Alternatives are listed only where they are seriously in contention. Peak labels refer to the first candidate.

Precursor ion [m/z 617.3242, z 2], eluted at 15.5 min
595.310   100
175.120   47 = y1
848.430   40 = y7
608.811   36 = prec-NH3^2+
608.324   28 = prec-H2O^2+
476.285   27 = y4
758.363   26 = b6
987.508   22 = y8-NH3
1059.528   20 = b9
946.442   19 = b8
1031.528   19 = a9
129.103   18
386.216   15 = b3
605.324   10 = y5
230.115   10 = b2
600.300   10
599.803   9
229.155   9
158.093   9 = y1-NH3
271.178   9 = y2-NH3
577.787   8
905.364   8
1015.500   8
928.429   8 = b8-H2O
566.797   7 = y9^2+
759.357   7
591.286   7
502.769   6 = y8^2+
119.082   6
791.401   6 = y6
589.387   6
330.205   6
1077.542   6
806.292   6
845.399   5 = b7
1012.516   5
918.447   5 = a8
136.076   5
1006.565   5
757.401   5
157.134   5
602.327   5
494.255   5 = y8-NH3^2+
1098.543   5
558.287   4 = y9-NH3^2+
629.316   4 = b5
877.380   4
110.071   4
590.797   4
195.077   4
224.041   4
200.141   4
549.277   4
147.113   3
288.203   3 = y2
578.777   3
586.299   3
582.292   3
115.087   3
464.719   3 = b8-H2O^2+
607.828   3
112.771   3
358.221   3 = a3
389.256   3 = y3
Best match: TQRGWESTLR, 99%
Modifications: none; Molecular formula: C52H84N18O17; Precursor mass error: +6.2 ppm; Backbone bonds with an ion: 9 of 9; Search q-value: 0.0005; From protein: Starch/carbohydrate-binding module (Family 53) (SAMN02745219_01988, A0A1M6HEF0)

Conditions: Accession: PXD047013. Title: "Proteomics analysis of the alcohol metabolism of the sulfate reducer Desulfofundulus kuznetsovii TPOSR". Sample origin: Desulfofundulus sp. TPOSR. Sample conditions: strain: TPOSR (DSM 110707); genome: GCF_011393055.1; material: cells; treatment: methanol (20 mM) as electron donor; time: mid-exponential phase. Digestion of the proteins employed trypsin. Peptides were fragmented with HCD and the spectra were recorded on Orbitrap Exploris 480.